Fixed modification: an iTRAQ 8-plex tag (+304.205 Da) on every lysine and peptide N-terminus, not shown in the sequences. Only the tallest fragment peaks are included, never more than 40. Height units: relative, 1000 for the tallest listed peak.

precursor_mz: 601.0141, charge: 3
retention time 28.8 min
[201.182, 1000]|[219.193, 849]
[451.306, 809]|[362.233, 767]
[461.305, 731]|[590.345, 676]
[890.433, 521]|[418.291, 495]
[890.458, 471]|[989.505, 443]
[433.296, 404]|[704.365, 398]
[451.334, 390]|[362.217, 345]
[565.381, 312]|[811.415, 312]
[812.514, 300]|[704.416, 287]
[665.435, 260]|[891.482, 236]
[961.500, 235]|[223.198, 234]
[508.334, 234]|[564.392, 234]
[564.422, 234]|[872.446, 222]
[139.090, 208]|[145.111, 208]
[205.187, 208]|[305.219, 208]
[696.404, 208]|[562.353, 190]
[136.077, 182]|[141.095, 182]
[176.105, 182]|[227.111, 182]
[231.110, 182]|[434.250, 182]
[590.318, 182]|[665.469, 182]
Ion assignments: 451.31 y1; 564.39 y2; 665.44 y3; 812.51 y4; 362.23 b1; 461.31 b2; 590.35 b3; 704.37 b4; 890.46 b6; 989.51 b7; 872.45 b6-H2O; 433.30 a2; 562.35 a3
Best hit: GVENEGVFTLK (prob. 0.99)
PTMs: only the fixed ones
Elemental formula: C67[13C]14H133N19[15N]2O24
Error: -2.1 ppm
Share of listed intensity explained: 42%
Backbone bonds with an ion: 9 of 10
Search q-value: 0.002
Protein match: NADH oxidase (TEU_04150, A0A097QT06)
Position in protein: 116-126
Organism: Thermococcus eurythermalis
Neutral mass: 1800.020 Da

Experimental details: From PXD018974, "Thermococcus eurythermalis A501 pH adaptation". The sample under study is from Thermococcus eurythermalis. Sample conditions: strain: A501; material: cells; medium: Thermococcales rich medium; time: mid-exponential phase; mixed conditions: pH 4, pH 7 (control), pH 9; genome: CP008887-CP008888. enzyme=trypsin. Spectrometer: TripleTOF 5600.